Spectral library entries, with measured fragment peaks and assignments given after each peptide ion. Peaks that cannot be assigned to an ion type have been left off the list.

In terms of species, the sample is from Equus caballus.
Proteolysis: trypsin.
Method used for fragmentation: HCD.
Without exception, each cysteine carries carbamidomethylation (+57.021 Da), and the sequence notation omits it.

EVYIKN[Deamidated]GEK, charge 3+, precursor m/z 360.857
129.102 ... 72.4 y1-18
130.087 ... 14.0 y1-17
136.076 ... 100.0 Y immonium
147.113 ... 28.1 y1
201.123 ... 9.8 a2
258.143 ... 7.0 y2-18
280.138 ... 8.4 y5-17^2
288.653 ... 6.9 y5^2
333.179 ... 19.1 y3
345.191 ... 6.0 y6^2
448.202 ... 34.1 y4
576.298 ... 15.8 y5
689.391 ... 6.3 y6
Conf.: almost certain, 99%

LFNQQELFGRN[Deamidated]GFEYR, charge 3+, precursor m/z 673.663
158.093 ... 13.0 y1-17
175.119 ... 42.9 y1
233.164 ... 97.9 a2
243.107 ... 11.9 int. NQ
258.109 ... 7.7 int. QE
261.158 ... 27.1 b2
262.118 ... 13.6 int. FN
321.156 ... 13.6 y2-17
338.181 ... 70.2 y2
500.232 ... 10.9 y8^2
573.772 ... 19.7 y9^2
630.306 ... 23.1 y10^2
671.314 ... 100.0 y5
686.330 ... 10.8 y11-17^2
694.832 ... 31.5 y11^2
758.860 ... 32.2 y12^2
768.336 ... 14.6 y6-18
786.332 ... 22.6 y6
814.377 ... 14.0 y13-17^2
814.883 ... 21.3 y13-17^2+i
822.892 ... 27.9 y13^2
871.400 ... 23.4 y14-17^2
879.914 ... 75.9 y14^2
953.431 ... 24.7 y15^2
982.440 ... 11.7 y8-17
1129.505 ... 13.7 y9-17
Conf.: almost certain, 99%

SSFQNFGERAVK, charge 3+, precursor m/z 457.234
147.076 ... 100.0 a2
147.113 ... 57.1 y1
175.071 ... 60.9 b2
276.135 ... 34.9 int. FQ
403.730 ... 22.5 y7^2
473.319 ... 16.9 y4
515.776 ... 41.5 y9-18^2
516.267 ... 61.5 y9-17^2
598.315 ... 14.5 y10^2
659.384 ... 65.0 y6
789.427 ... 14.7 y7-17
806.460 ... 33.6 y7
920.492 ... 65.9 y8
1031.530 ... 29.5 y9-17
Conf.: almost certain, 99%

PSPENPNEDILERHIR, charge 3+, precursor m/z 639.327
157.097 ... 66.0 a2
167.081 ... 11.4 b2-18
175.119 ... 38.2 y1
185.092 ... 35.5 b2
199.108 ... 24.7 int. PE-28
212.102 ... 7.6 int. NP
227.102 ... 31.2 int. PE
314.133 ... 8.2 int. SPE
341.143 ... 27.8 int. PEN
425.263 ... 8.5 y3
468.792 ... 34.8 y7^2
577.963 ... 24.6 y14^3
590.827 ... 7.1 y9^2
687.860 ... 10.1 y11-17^2
688.361 ... 13.4 y11-17^2+i
693.372 ... 7.1 y5-17
696.372 ... 100.0 y11^2
744.385 ... 7.9 y12-18^2
744.876 ... 17.3 y12-17^2
753.391 ... 59.4 y12^2
806.454 ... 7.5 y6-17
808.903 ... 12.8 y13-18^2
809.417 ... 17.3 y13-17^2
817.913 ... 35.1 y13^2
857.936 ... 13.2 y14-17^2
866.442 ... 71.5 y14^2
909.961 ... 29.5 y15^2
Conf.: almost certain, 99%

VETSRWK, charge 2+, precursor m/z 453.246
102.055 ... 21.9 E immonium
129.102 ... 65.4 y1-18
130.087 ... 15.1 y1-17
147.113 ... 14.4 y1
159.092 ... 7.8 W immonium
201.123 ... 100.0 a2
229.117 ... 30.3 b2
333.190 ... 8.4 y2
394.706 ... 13.5 y6-18^2
403.710 ... 6.6 y6^2
472.265 ... 4.6 y3-17
559.303 ... 5.7 y4-17
576.322 ... 15.6 y4
659.363 ... 8.8 y5-18
660.338 ... 18.0 y5-17
677.373 ... 100.0 y5
788.404 ... 18.5 y6-18
789.390 ... 12.1 y6-17
806.416 ... 73.6 y6
Conf.: almost certain, 99%